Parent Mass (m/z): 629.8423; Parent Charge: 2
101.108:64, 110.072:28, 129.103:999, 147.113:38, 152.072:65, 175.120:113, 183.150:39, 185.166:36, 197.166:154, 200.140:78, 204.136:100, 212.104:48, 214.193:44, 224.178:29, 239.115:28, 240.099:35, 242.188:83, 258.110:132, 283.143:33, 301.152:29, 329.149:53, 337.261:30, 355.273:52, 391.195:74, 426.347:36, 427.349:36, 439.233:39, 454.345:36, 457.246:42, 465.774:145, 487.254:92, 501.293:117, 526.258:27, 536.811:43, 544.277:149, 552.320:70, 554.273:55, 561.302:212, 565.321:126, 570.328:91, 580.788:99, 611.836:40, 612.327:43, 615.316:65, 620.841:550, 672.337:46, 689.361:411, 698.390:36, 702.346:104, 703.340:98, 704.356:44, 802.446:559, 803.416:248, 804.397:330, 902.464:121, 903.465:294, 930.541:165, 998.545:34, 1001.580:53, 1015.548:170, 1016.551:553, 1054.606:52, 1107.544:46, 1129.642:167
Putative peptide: EGAAKIQGISER (99%)
Mods: none | Intensity explained: 47% | Bond coverage: 9 of 11 | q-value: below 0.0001 | Organism: Acididesulfobacillus acetoxydans
Peak identities: 101.11 [imm(K)], 175.12 [y1], 200.14 [AK internal], 240.10 [b3-H2O], 258.11 [b3], 301.15 [a4], 329.15 [b4], 391.20 [y3], 439.23 [b5-H2O], 457.25 [b5], 465.77 [y8^2], 487.25 [y4-NH3], 501.29 [y9^2], 536.81 [y10^2], 544.28 [y5-NH3], 552.32 [b6-H2O], 561.30 [y5], 565.32 [y11^2], 570.33 [b6], 620.84 [parent-H2O^2], 672.34 [y6-NH3], 689.36 [y6], 698.39 [b7], 802.45 [y7], 930.54 [y8], 1001.58 [y9], 1054.61 [y10-H2O], 1129.64 [y11]
Probable co-eluting peptide: KILVTSAGPGEGK (2+), giving 147.11 [y1], 204.14 [y2], 242.19 [b2], 355.27 [b3], 615.32 [y7], 702.35 [y8], 902.46 [y10], 1015.55 [y11]

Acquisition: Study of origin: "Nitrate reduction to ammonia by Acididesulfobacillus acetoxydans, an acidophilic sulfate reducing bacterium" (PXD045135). The sample was obtained from Acididesulfobacillus acetoxydans. The sample: strain: DSM 29876; material: cells; medium: anoxic basal medium with glycerol and yeast extract; time: mid-exponential phase; treatment: nitrate as electron acceptor (20 mM nitrate). Digestion was done with trypsin. Spectra were recorded on Orbitrap Exploris 480 using HCD fragmentation.